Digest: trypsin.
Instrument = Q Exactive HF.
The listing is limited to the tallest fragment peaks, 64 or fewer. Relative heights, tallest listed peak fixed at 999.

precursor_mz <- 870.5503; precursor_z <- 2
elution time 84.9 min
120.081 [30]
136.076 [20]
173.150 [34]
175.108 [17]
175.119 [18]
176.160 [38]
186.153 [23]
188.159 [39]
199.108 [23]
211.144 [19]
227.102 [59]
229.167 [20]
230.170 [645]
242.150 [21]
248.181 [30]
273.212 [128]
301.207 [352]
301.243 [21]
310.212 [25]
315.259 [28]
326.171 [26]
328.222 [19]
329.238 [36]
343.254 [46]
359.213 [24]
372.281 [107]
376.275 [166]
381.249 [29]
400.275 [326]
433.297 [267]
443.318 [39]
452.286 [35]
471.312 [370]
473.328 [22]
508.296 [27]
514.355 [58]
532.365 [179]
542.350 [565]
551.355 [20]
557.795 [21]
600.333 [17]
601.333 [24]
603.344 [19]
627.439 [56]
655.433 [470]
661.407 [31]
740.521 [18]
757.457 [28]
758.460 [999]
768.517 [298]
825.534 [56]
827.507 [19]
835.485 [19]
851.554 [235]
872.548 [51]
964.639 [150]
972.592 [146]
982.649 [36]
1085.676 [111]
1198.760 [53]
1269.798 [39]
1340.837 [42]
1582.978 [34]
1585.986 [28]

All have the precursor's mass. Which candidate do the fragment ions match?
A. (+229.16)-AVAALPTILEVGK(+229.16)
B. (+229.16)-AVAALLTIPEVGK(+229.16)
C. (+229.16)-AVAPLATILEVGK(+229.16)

(+229.16)-AVAALLTIPEVGK(+229.16), option B.

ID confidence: 0.99
Fragment matches: 199.108 is internal PE-CO, 211.144 is internal IP, 227.102 is internal PE, 230.170 is intact tag, 242.150 is internal VAA, 273.212 is a1, 301.207 is b1, 310.212 is internal LLT-H2O, 326.171 is internal PEV, 328.222 is internal LLT, 372.281 is a2, 376.275 is y1, 400.275 is b2, 433.297 is y2, 443.318 is a3, 471.312 is b3, 514.355 is y3-H2O, 532.365 is y3, 542.350 is b4, 627.439 is a5, 655.433 is b5, 661.407 is y4, 740.521 is a6, 758.460 is y5, 768.517 is b6, 851.554 is b7-H2O, 964.639 is b8-H2O, 972.592 is y7, 982.649 is b8, 1085.676 is y8, 1198.760 is y9, 1269.798 is y10, 1340.837 is y11